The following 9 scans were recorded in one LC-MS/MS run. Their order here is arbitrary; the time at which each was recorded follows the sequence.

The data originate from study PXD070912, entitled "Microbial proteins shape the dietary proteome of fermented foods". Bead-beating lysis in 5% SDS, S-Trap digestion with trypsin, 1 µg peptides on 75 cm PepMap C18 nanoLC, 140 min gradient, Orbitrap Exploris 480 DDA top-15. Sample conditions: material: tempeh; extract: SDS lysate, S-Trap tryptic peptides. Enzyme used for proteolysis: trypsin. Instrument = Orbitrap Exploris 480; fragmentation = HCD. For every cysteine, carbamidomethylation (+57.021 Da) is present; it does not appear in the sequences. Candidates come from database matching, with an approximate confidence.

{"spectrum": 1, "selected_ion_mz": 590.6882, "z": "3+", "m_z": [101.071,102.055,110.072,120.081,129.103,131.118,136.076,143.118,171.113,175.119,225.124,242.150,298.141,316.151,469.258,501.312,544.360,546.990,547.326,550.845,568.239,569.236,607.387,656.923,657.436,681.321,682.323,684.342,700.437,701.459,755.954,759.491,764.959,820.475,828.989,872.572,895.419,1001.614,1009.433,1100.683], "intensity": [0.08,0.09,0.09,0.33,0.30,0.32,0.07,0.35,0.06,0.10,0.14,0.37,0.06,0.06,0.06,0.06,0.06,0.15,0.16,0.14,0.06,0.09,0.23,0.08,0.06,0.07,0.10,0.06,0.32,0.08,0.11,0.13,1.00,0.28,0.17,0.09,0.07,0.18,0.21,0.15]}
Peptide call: LQESVIVEISKKQIR (0.99)
Assignments: y1 at 175.12, y4 at 544.36, y6 at 759.49, y7 at 872.57, y8 at 1001.61, y8^2+ at 501.31, y9 at 1100.68, y9^2+ at 550.85, y10^2+ at 607.39, y11^2+ at 656.92, y12^2+ at 700.44, y13^2+ at 764.96, y14^2+ at 828.99, b2 at 242.15, y13-H2O^2+ at 755.95, y14-NH3^2+ at 820.48, b2-NH3 at 225.12, int. ESV-H2O at 298.14, int. ESV at 316.15, imm Q at 101.07, imm E at 102.06
RT (min): 56.0

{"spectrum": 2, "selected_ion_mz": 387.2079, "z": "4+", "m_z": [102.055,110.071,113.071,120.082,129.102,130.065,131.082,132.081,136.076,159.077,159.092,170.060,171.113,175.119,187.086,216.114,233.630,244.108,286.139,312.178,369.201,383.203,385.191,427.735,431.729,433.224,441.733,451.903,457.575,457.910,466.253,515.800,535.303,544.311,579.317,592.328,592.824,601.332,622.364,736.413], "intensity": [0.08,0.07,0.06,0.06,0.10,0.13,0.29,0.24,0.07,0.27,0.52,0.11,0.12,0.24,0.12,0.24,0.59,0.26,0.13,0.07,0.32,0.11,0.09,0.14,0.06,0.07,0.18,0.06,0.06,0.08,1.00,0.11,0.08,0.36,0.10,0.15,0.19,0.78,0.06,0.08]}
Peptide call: TGWNGPRLPTPGHR (0.99)
Assignments: y1 at 175.12, y2 at 312.18, y3 at 369.20, y4 at 466.25, y4^2+ at 233.63, y9^2+ at 515.80, y10^2+ at 544.31, y11^2+ at 601.33, b2 at 159.08, b7^2+ at 385.19, b8^2+ at 441.73, y10-H2O^2+ at 535.30, y11-H2O^2+ at 592.33, y11-NH3^2+ at 592.82, b8-NH3^2+ at 433.22, a2 at 131.08, int. GW-CO at 216.11, int. GW at 244.11, imm H at 110.07, imm W at 159.09
RT (min): 48.0

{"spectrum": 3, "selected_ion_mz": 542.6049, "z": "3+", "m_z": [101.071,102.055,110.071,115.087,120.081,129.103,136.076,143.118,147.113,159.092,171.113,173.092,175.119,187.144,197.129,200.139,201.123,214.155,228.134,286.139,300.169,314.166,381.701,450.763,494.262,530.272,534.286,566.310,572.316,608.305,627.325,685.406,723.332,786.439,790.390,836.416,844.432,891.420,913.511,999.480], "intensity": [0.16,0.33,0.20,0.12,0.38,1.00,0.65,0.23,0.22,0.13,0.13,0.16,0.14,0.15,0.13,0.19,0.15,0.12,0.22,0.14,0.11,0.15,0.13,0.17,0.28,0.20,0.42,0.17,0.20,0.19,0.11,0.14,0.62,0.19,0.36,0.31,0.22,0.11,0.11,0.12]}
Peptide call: GKWSAPYIDNPSYK (0.99)
Assignments: y1 at 147.11, y4 at 494.26, y5 at 608.31, y6 at 723.33, y7 at 836.42, y8 at 999.48, b5 at 530.27, b6 at 627.33, b6^2+ at 314.17, b7 at 790.39, y1-H2O at 129.10, imm Y at 136.08, imm W at 159.09
RT (min): 55.6

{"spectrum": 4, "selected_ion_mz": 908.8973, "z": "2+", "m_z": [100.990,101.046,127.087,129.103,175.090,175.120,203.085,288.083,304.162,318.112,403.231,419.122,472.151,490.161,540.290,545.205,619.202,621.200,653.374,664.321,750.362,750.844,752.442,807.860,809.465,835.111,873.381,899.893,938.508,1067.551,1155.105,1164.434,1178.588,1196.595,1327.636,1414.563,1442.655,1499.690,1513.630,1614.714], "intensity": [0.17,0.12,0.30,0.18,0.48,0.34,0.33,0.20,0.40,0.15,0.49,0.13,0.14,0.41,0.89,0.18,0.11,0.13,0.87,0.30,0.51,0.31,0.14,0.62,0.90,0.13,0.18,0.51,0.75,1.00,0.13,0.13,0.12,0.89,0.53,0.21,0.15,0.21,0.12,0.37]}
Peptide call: AMDGDMEEEGVLHVER (0.99)
Assignments: y1 at 175.12, y2 at 304.16, y3 at 403.23, y4 at 540.29, y5 at 653.37, y6 at 752.44, y7 at 809.47, y8 at 938.51, y9 at 1067.55, y10 at 1196.60, y11 at 1327.64, y11^2+ at 664.32, y12 at 1442.66, y13 at 1499.69, y14 at 1614.71, y14^2+ at 807.86, y15^2+ at 873.38, b2 at 203.09, b3 at 318.11, b5 at 490.16, b6 at 621.20, b13 at 1414.56, b14 at 1513.63, y10-H2O at 1178.59, b5-H2O at 472.15, a2 at 175.09, precursor-H2O^2+ at 899.89, int. DGD at 288.08, int. MDGD at 419.12
RT (min): 59.0

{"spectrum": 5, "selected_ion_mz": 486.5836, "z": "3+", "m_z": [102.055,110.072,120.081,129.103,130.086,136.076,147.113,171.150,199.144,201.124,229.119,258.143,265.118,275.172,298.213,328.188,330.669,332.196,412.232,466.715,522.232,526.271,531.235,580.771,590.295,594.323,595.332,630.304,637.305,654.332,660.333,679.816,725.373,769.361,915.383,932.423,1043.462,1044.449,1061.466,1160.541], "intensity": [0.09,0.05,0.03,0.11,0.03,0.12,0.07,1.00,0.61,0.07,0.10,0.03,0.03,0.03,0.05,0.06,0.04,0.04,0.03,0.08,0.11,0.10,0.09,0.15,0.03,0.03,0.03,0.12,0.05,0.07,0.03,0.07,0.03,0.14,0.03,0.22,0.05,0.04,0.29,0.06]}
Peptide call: VVVVEYDQGGHQK (0.99)
Assignments: y1 at 147.11, y2 at 275.17, y3 at 412.23, y5 at 526.27, y6 at 654.33, y7 at 769.36, y8 at 932.42, y8^2+ at 466.72, y9 at 1061.47, y9^2+ at 531.24, y10 at 1160.54, y10^2+ at 580.77, y11^2+ at 630.30, b2 at 199.14, b3 at 298.21, y1-H2O at 129.10, y1-NH3 at 130.09, y2-NH3 at 258.14, y6-NH3 at 637.31, y9-H2O at 1043.46, y9-NH3 at 1044.45, y9-H2O^2+ at 522.23, a2 at 171.15, int. VE-CO at 201.12, int. VE at 229.12, int. VVE at 328.19, imm E at 102.06, imm H at 110.07, imm Y at 136.08
RT (min): 41.2

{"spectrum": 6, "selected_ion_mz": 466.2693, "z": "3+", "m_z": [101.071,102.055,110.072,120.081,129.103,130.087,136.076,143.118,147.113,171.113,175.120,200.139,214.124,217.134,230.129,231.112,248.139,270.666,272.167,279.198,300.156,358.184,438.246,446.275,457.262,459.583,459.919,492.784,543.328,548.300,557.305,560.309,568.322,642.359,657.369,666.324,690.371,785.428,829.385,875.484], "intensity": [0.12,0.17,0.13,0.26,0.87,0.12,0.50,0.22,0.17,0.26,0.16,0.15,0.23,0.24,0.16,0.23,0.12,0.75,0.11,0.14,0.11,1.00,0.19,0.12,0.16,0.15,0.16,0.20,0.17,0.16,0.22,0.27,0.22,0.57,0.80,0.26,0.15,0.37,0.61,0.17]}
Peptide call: IGIEAKQPNSAIR (0.99)
Assignments: y1 at 175.12, y4 at 446.28, y6 at 657.37, y7 at 785.43, y8^2+ at 457.26, y9^2+ at 492.78, y10^2+ at 557.31, y12^2+ at 642.36, b2 at 171.11, y10-H2O^2+ at 548.30, a2 at 143.12, int. GIE at 300.16, imm Q at 101.07, imm E at 102.06
Further peaks fit a co-eluting peptide: SRNPIYSNNFGK, 3+, precursor 466.24. Ions: y1 at 147.11, b3 at 358.18, b5 at 568.32, y6 at 666.32, y7 at 829.39
RT (min): 43.7

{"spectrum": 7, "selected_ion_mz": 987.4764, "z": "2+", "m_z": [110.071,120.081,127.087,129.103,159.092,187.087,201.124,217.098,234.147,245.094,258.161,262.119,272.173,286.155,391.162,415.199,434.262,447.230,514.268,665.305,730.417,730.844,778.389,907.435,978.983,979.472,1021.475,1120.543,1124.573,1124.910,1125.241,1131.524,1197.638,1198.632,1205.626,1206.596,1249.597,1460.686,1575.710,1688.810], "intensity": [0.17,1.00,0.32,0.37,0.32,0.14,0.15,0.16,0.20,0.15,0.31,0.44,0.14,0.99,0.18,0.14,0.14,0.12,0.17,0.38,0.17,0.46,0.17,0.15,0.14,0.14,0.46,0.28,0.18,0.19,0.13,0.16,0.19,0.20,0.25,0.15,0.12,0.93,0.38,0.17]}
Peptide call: VWLDPNEVNEISMANSR (0.99)
Assignments: y4 at 447.23, y6 at 665.31, y7 at 778.39, y8 at 907.44, y9 at 1021.48, y10 at 1120.54, y11 at 1249.60, y13 at 1460.69, y13^2+ at 730.84, y14 at 1575.71, b2 at 286.16, b4 at 514.27, a2 at 258.16, int. IS at 201.12, int. WLD at 415.20, imm W at 159.09
RT (min): 87.8

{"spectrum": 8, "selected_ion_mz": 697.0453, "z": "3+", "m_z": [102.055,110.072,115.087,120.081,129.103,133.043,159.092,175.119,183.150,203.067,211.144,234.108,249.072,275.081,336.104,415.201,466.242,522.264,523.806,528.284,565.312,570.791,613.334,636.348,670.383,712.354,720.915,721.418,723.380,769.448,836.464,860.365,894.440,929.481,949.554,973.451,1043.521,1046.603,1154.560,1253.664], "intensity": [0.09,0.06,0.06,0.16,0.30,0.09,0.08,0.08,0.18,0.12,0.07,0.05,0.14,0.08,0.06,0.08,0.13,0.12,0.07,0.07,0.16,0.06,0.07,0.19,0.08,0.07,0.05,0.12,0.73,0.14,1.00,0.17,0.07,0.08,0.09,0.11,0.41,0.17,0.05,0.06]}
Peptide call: LKEVEAVCNPIISAVYQR (0.98)
Assignments: y1 at 175.12, y3 at 466.24, y4 at 565.31, y5 at 636.35, y6 at 723.38, y7 at 836.46, y8 at 949.55, y9 at 1046.60, y9^2+ at 523.81, b6 at 670.38, b7 at 769.45, b8 at 929.48, b9 at 1043.52, b9^2+ at 522.26, b10^2+ at 570.79, b11 at 1253.66, int. PI-CO at 183.15, int. PI at 211.14, int. CN at 275.08, imm E at 102.06, imm C(cam) at 133.04
RT (min): 76.5

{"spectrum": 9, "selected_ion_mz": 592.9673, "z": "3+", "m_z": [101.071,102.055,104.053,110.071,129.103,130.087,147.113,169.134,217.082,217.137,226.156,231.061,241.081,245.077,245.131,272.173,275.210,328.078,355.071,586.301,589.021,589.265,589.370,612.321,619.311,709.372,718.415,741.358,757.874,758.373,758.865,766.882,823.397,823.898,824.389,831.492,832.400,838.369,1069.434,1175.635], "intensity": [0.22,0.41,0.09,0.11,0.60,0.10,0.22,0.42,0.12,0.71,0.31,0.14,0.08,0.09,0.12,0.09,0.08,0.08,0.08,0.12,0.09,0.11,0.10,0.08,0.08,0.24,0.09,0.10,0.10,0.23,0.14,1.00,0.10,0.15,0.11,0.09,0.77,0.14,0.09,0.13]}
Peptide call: IMDNQSEQLEGKEKK (0.99)
Assignments: y1 at 147.11, y2 at 275.21, y5 at 589.37, y6 at 718.42, y7 at 831.49, y10 at 1175.64, y12^2+ at 709.37, y13^2+ at 766.88, y14^2+ at 832.40, b2 at 245.13, y1-H2O at 129.10, y1-NH3 at 130.09, y13-H2O^2+ at 757.87, y13-NH3^2+ at 758.37, y14-H2O^2+ at 823.40, y14-NH3^2+ at 823.90, a2 at 217.14, int. SE at 217.08, imm Q at 101.07, imm E at 102.06, imm M at 104.05
RT (min): 35.0